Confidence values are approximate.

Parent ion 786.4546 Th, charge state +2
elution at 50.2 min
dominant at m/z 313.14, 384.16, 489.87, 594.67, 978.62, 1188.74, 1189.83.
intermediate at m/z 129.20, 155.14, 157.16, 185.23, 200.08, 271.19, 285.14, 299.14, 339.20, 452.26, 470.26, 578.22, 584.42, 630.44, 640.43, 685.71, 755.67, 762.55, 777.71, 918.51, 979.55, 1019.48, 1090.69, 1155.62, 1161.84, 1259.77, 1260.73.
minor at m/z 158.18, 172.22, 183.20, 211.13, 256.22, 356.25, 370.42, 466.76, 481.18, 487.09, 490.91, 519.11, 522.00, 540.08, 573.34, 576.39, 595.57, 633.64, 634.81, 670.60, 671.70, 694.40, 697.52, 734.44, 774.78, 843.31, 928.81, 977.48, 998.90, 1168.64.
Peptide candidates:
#1 LAQAPLPGAIGIGHTR (prob. 0.90)
Modified residues: none
Monoisotopic mass: 1570.8944 Da
Precursor neutral mass: 1570.895 Da
Residues whose order the peaks leave open: L1-A2, P5-L6, P7-I10, G11-I12, G13-R16
What each peak is:
y12 1188.74
y10 2+ 489.87
y10 978.62
b3 313.14
b4 384.16
y12 13C 1189.83
y12 2+ 594.67
y10 13C 979.55
y6 640.43
y13 2+ 630.44
a3 285.14
b2 185.23
parent-H2O 2+ 777.71
y4 470.26
y13 1259.77
y4-H2O 452.26
a2 or y1-H2O 157.16
b6-H2O 576.39
a4 356.25
y14 2+ 694.40

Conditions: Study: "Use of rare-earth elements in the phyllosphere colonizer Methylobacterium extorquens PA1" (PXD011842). The sample was obtained from Methylorubrum extorquens PA1. The sample: strain: PA1; material: bacterial cells. Protease: trypsin. Setup: Orbitrap Fusion, HCD. Fragments were measured at unit resolution, so match them within 0.5 m/z.